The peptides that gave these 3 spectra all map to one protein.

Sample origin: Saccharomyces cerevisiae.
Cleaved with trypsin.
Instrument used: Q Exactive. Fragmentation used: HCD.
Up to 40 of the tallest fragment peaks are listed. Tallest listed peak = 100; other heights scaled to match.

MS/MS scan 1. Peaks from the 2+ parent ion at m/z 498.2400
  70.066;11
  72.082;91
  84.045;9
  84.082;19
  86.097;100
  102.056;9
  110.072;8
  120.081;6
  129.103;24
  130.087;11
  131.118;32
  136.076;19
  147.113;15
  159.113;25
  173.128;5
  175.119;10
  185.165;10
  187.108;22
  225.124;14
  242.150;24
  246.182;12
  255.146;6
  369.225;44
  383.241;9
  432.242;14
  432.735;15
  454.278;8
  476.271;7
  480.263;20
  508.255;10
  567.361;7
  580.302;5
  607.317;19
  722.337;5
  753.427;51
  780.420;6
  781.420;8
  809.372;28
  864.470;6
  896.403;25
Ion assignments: 147.113 (y1 +K) | 246.182 (y2 +V) | 476.271 (y4 +TE) | 607.317 (y5 +M) | 722.337 (y6 +D) | 809.372 (y7 +S) | 896.403 (y8 +S) | 187.108 (b2 +VS) | 129.103 (y1-H2O) | 130.087 (y1-NH3) | 159.113 (a2) | 72.082 (imm(V)) | 84.045 (imm(E-H2O)) | 84.082 (imm(K-NH3)) | 102.056 (imm(E))
Proposed sequence: VSSDMTEVK (0.99)

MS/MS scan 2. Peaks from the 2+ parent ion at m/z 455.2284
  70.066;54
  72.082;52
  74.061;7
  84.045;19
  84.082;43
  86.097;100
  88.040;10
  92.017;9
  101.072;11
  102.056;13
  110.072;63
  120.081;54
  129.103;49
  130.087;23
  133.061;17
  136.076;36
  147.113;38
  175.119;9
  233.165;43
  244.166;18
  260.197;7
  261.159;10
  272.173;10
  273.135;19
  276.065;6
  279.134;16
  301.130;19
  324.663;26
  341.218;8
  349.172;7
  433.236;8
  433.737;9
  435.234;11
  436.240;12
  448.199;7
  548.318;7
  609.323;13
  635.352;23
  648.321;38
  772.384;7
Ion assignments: 147.113 (y1 +K) | 349.172 (y3 +SD) | 609.323 (y5 +FL) | 772.384 (y6 +Y) | 301.130 (b2 +HY) | 448.199 (b3 +F) | 648.321 (b5 +LS) | 324.663 (b5²⁺) | 129.103 (y1-H2O) | 130.087 (y1-NH3) | 273.135 (a2) | 233.165 (int. FL-CO) | 261.159 (int. FL) | 84.082 (imm(K-NH3)) | 86.097 (imm(L/I)) | 88.040 (imm(D)) | 110.072 (imm(H)) | 120.081 (imm(F)) | 136.076 (imm(Y))
Proposed sequence: HYFLSDK (0.99)

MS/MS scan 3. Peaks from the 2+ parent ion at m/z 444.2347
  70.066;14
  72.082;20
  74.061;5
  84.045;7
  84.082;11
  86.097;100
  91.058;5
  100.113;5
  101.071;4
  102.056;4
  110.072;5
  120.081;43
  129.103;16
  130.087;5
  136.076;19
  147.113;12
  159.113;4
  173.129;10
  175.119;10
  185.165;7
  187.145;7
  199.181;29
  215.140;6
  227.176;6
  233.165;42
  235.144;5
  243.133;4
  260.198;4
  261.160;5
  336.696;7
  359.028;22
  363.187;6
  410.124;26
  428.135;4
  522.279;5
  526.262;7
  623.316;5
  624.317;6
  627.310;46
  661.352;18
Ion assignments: 175.119 (y1 +R) | 526.262 (y4 +SYT) | 627.310 (y5 +T) | 261.160 (b2 +FI) | 233.165 (a2) | 187.145 (int. IT-CO) | 215.140 (int. IT) | 74.061 (imm(T)) | 86.097 (imm(L/I)) | 120.081 (imm(F)) | 136.076 (imm(Y))
Proposed sequence: FITSYTR (0.85) or other (0.15)

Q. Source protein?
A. U3 small nucleolar RNA-associated protein 10 (UTP10, P42945).